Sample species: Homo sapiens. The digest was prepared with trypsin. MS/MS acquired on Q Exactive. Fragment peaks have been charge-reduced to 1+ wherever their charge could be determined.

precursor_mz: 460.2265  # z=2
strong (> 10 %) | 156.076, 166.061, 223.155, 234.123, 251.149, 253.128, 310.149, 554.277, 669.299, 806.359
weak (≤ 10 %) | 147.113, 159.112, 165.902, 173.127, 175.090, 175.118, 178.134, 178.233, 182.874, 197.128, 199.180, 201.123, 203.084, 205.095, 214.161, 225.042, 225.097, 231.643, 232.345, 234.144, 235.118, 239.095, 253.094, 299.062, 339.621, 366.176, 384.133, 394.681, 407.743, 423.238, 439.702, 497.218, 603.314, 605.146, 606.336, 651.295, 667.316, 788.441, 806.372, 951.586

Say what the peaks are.
y1 at 156.076; y2 at 253.128; y3 at 310.149; y4 at 423.238; y5 at 554.277; y6 at 669.299; y7 at 806.359; b2 at 251.149; b3 at 366.176; b4 at 497.218; b6 at 667.316; y2-H2O at 235.118; y6-H2O at 651.295; y7-H2O²⁺ at 394.681; a2 at 223.155; internal HD-CO at 225.097; internal HD at 253.094; internal HDM at 384.133

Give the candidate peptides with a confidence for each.
LHDMLGPH
Probability: 0.99